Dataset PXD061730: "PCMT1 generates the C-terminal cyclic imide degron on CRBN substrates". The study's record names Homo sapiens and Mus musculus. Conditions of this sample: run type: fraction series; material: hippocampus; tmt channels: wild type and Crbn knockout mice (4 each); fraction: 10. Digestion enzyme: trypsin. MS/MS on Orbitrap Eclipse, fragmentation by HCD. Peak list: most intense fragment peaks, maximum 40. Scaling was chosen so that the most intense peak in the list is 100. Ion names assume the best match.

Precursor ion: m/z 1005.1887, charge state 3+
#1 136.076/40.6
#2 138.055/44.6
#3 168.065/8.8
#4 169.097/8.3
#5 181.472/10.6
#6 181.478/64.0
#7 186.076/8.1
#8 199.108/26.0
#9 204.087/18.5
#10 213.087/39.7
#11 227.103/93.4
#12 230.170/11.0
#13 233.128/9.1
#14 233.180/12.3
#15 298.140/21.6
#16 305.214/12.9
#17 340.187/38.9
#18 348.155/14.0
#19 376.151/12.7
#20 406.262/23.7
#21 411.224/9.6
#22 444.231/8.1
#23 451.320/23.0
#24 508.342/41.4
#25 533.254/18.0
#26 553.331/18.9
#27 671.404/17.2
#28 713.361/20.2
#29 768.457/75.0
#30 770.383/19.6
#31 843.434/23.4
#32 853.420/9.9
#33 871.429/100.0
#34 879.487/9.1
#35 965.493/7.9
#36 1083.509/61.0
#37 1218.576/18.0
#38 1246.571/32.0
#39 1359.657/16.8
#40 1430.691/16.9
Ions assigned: 136.076 (Y immonium), 169.097 (internal-AP), 199.108 (internal-TP), 213.087 (internal-PD), 227.103 (internal-PE), 298.140 (internal-APE), 305.214 (intact tag), 340.187 (internal-PEI), 376.151 (internal-PDY), 406.262 (b1), 411.224 (internal-IAPE), 451.320 (y1), 508.342 (y2), 553.331 (b2), 671.404 (y3), 713.361 (b3), 768.457 (y4), 770.383 (b4), 843.434 (a5), 853.420 (b5-H2O), 871.429 (b5), 1083.509 (b7), 1218.576 (a8), 1246.571 (b8), 1359.657 (b9), 1430.691 (b10)
What it could be:
1) [TMTpro]-TFC[Carbamidomethyl]GTPDYIAPEIIAYQ[Deamidated]PYGK[TMTpro] (0.80)
2) [TMTpro]-TFC[Carbamidomethyl]GTPDYIAPEIIAYQPYGK[TMTpro] via the M+1 peak (0.05)
Deamidation and a 13C precursor both add about 1 Da.